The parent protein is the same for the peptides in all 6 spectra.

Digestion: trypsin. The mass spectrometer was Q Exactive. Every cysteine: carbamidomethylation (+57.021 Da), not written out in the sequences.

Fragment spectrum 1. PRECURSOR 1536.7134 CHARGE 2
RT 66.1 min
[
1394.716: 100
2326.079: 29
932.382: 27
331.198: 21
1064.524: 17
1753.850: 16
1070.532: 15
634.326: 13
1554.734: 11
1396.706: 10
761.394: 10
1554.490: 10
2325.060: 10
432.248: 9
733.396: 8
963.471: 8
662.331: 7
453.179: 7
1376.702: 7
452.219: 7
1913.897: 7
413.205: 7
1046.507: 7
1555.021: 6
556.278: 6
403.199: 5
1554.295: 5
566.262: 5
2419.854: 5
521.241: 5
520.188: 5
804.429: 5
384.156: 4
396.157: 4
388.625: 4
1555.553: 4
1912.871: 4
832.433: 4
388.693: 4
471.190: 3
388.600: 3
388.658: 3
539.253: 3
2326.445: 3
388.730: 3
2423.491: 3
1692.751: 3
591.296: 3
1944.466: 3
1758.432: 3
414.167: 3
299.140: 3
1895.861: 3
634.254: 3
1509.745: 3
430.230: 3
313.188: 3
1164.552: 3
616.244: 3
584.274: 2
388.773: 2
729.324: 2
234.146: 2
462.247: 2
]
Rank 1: YGLSYYPSLDCPFDPNLHEAVAMTPSK 99%
Annotated peaks:
* 234.146 = y2
* 313.188 = y3-H2O
* 331.198 = y3
* 396.157 = int. SYY-H2O
* 403.199 = b4-H2O
* 413.205 = int. PSLD
* 414.167 = int. SYY
* 432.248 = y4
* 462.247 = int. PNLH
* 520.188 = int. DCPF
* 556.278 = a5
* 566.262 = b5-H2O
* 584.274 = b5
* 634.326 = y6
* 662.331 = int. PNLHEA
* 729.324 = b6-H2O
* 733.396 = y7
* 804.429 = y8
* 1070.532 = y10
* 1376.702 = y13-H2O
* 1394.716 = y13
* 1509.745 = y14
* 1753.850 = y16
* 1913.897 = y17
* 2326.079 = y21

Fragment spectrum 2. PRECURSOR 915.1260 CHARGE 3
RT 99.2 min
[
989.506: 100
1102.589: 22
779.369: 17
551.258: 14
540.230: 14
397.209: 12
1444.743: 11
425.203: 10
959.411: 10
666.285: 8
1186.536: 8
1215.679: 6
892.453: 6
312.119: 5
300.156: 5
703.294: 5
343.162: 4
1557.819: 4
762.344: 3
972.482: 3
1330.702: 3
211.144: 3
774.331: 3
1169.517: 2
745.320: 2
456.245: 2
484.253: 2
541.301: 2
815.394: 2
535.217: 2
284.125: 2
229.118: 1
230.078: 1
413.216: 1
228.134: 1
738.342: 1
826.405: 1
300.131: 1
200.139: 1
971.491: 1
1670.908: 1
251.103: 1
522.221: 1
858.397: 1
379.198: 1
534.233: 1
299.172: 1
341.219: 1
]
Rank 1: (-17.03)-QEAIDYANANLLNDILPILDNFDR 99%
Annotated peaks:
* 200.139 = int. NL-CO
* 211.144 = int. LP
* 228.134 = int. NL
* 229.118 = int. ID
* 230.078 = int. ND
* 284.125 = a3
* 299.172 = int. ANL
* 300.131 = int. NAN
* 300.156 = int. AID
* 312.119 = b3
* 341.219 = int. NLL
* 343.162 = int. LND
* 397.209 = a4
* 413.216 = int. NANL
* 425.203 = b4
* 456.245 = int. LLND
* 522.221 = b5-H2O
* 534.233 = y4-NH3
* 540.230 = b5
* 551.258 = y4
* 666.285 = y5
* 703.294 = b6
* 762.344 = y6-NH3
* 774.331 = b7
* 779.369 = y6
* 892.453 = y7
* 959.411 = b9
* 971.491 = y8-H2O
* 972.482 = y8-NH3
* 989.506 = y8
* 1102.589 = y9
* 1169.517 = b11-NH3
* 1186.536 = b11
* 1215.679 = y10
* 1330.702 = y11
* 1444.743 = y12
* 1557.819 = y13
* 1670.908 = y14

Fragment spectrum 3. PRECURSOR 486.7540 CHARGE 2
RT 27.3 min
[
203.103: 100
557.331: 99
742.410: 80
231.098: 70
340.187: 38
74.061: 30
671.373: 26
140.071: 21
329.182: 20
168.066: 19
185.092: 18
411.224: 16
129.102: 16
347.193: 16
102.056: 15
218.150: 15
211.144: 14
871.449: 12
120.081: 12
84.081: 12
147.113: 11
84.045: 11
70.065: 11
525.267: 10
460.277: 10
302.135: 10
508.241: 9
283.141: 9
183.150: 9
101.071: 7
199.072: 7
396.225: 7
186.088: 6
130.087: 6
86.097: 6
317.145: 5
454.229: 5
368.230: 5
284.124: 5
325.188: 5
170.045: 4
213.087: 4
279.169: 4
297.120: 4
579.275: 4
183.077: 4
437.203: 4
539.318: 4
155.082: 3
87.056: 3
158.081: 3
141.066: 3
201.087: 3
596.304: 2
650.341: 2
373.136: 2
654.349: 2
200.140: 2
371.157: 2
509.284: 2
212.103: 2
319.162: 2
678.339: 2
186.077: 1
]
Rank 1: TEANPLEAK 99%
Annotated peaks:
* 70.065 = Imm-P
* 74.061 = a1
* 84.045 = Imm-E-H2O
* 84.081 = Imm-K-NH3
* 86.097 = Imm-L/I
* 87.056 = Imm-N
* 102.056 = Imm-E
* 129.102 = y1-H2O
* 130.087 = y1-NH3
* 147.113 = y1
* 183.077 = int. EA-H2O
* 183.150 = int. PL-CO
* 186.088 = int. AN
* 200.140 = y2-H2O
* 201.087 = int. EA
* 203.103 = a2
* 211.144 = int. PL
* 212.103 = int. NP
* 213.087 = b2-H2O
* 218.150 = y2
* 231.098 = b2
* 279.169 = y5++
* 283.141 = int. ANP
* 284.124 = b3-H2O
* 302.135 = b3
* 325.188 = int. NPL
* 329.182 = y3-H2O
* 340.187 = int. PLE
* 347.193 = y3
* 396.225 = int. ANPL
* 411.224 = int. PLEA
* 454.229 = int. NPLE
* 460.277 = y4
* 539.318 = y5-H2O
* 557.331 = y5
* 654.349 = y6-NH3
* 671.373 = y6
* 742.410 = y7
* 871.449 = y8

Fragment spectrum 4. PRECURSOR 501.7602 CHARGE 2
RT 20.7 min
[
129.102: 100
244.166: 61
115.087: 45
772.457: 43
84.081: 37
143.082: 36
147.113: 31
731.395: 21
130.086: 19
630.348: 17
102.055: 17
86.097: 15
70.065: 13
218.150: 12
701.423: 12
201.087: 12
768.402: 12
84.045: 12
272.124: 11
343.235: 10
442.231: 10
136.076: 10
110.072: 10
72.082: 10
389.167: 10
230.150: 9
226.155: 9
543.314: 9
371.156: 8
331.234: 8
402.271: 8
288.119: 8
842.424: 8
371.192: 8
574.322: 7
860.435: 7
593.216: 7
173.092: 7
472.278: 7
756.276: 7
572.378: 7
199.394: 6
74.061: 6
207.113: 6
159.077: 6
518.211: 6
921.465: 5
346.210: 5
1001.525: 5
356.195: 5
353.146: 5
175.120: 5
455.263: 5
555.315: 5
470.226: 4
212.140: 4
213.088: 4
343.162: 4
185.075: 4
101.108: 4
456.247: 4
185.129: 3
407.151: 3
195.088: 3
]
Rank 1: AAETSAEVPK 99%
Annotated peaks:
* 70.065 = Imm-P
* 72.082 = Imm-V
* 74.061 = Imm-T
* 84.045 = Imm-E-H2O
* 84.081 = Imm-K-NH3
* 101.108 = Imm-K
* 102.055 = Imm-E
* 115.087 = a2
* 129.102 = y1-H2O
* 130.086 = y1-NH3
* 143.082 = b2
* 147.113 = y1
* 226.155 = y2-H2O
* 244.166 = y2
* 272.124 = b3
* 288.119 = int. SAE
* 343.235 = y3
* 389.167 = int. AETS
* 472.278 = y4
* 543.314 = y5
* 630.348 = y6
* 731.395 = y7
* 842.424 = y8-H2O
* 860.435 = y8
Likely also present: TKAEAVALAK [z=2] - y2 218.150, b2 230.150, y3 331.234, y4 402.271, y6 572.378, y7 701.423, y8 772.457

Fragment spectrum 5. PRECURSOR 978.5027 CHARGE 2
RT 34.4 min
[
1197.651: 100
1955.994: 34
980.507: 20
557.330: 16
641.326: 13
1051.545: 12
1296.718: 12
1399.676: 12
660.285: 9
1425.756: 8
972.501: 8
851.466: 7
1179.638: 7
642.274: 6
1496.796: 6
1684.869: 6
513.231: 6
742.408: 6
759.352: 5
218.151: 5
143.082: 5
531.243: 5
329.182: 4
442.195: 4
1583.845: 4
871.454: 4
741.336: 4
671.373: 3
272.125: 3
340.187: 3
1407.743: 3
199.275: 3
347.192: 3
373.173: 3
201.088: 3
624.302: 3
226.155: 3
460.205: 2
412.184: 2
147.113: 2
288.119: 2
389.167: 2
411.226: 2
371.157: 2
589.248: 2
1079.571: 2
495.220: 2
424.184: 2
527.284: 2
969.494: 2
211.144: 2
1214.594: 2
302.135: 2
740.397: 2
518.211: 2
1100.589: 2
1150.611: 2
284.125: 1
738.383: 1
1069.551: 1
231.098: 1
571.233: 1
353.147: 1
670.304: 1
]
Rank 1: AAETSAEVPKTEANPLEAK 99%
Annotated peaks:
* 143.082 = b2
* 147.113 = y1
* 201.088 = int. AE
* 211.144 = int. PL
* 218.151 = y2
* 226.155 = int. PK
* 231.098 = int. ET
* 272.125 = b3
* 284.125 = int. AET-H2O
* 288.119 = int. SAE
* 302.135 = int. AET
* 329.182 = y3-H2O
* 340.187 = int. PLE
* 347.192 = y3
* 373.173 = b4
* 389.167 = int. AETS
* 411.226 = int. PLEA
* 412.184 = int. EANP
* 442.195 = b5-H2O
* 460.205 = b5
* 513.231 = b6-H2O
* 527.284 = int. PKTEA
* 531.243 = b6
* 557.330 = y5
* 641.326 = int. PKTEAN
* 642.274 = b7-H2O
* 660.285 = b7
* 671.373 = y6
* 740.397 = y14-NH3++
* 741.336 = b8-H2O
* 742.408 = y7
* 759.352 = b8
* 871.454 = y8
* 969.494 = parent-H2O++
* 972.501 = y9
* 1100.589 = y10
* 1179.638 = y11-H2O
* 1197.651 = y11
* 1214.594 = b12
* 1296.718 = y12
* 1399.676 = b14
* 1407.743 = y13-H2O
* 1425.756 = y13
* 1496.796 = y14
* 1583.845 = y15
* 1684.869 = y16
* 1955.994 = parent

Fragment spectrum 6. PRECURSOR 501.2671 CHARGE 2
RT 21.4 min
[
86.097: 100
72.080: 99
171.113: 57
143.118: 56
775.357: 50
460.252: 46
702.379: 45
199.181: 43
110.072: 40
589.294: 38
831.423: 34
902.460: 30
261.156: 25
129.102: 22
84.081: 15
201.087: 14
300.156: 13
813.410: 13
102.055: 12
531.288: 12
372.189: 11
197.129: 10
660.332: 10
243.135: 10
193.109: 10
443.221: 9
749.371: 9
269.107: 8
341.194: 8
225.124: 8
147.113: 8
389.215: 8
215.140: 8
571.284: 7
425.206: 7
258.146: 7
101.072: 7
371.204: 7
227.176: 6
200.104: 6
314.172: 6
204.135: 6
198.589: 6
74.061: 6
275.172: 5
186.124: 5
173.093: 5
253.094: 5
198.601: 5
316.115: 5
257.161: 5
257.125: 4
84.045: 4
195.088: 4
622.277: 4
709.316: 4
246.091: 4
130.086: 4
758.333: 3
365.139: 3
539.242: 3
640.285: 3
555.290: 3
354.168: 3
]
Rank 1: VAELEAQNK 99%
Annotated peaks:
* 72.080 = Imm-V
* 84.045 = Imm-E-H2O
* 84.081 = Imm-K-NH3
* 86.097 = Imm-L/I
* 101.072 = Imm-Q
* 102.055 = Imm-E
* 129.102 = y1-H2O
* 130.086 = y1-NH3
* 143.118 = a2
* 147.113 = y1
* 171.113 = b2
* 173.093 = int. AE-CO
* 200.104 = int. AQ
* 201.087 = int. AE
* 215.140 = int. EL-CO
* 225.124 = int. EL-H2O
* 243.135 = int. EL
* 261.156 = y2
* 300.156 = b3
* 314.172 = int. AEL
* 371.204 = y3-H2O
* 372.189 = y3-NH3
* 389.215 = y3
* 460.252 = y4
* 571.284 = y5-H2O
* 589.294 = y5
* 702.379 = y6
* 813.410 = y7-H2O
* 831.423 = y7
* 902.460 = y8

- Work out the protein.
  Protein GrpE (grpE, A0A0B7GTD2, Treponema phagedenis).

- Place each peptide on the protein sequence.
  AAETSAEVPK (31-40), AAETSAEVPKTEANPLEAK (31-49), TEANPLEAK (41-49), VAELEAQNK (50-58), QEAIDYANANLLNDILPILDNFDR (83-106), YGLSYYPSLDCPFDPNLHEAVAMTPSK (142-168).

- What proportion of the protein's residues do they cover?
  The coverage comes to 79 of 220 residues, or 36%.